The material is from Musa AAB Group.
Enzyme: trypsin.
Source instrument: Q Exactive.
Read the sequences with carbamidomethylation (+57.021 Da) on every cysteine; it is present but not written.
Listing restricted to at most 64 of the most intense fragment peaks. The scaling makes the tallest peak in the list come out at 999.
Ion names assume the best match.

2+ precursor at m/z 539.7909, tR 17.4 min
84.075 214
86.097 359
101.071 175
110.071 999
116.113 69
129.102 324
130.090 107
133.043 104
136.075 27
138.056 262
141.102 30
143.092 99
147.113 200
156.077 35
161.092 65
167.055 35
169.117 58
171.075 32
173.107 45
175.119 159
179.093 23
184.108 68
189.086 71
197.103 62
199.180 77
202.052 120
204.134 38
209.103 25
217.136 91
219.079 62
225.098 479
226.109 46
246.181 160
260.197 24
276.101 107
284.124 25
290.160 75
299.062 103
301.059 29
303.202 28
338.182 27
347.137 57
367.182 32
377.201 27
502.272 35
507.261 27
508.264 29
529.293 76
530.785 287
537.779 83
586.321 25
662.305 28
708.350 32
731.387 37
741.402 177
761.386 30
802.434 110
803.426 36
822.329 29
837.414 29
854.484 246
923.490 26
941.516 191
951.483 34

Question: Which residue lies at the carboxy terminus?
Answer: R (arginine).

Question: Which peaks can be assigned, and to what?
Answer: 175.119 y1 +R; 741.402 y7; 854.484 y8 +L; 941.516 y9 +S; 225.098 b2 +HS; 338.182 b3 +L; 197.103 a2; 530.785 prec-H2O 2+; 86.097 immonium L/I; 101.071 immonium Q; 110.071 immonium H

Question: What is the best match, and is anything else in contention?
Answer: HSLGAQNPVR
Assignment confidence: high
Other possibilities: n/a

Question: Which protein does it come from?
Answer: (wild Malaysian banana) hypothetical protein (GSMUA_01770.1, A0A8D7FR41, Musa acuminata), residues 93 to 102 (not unique: other genes encoding it, 1).

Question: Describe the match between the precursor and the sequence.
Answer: Calculated m/z 539.7912 implies an error of -0.6 ppm.

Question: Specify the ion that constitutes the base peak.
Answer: The peak at m/z 110.071 belongs to immonium H, i.e. the immonium ion of histidine.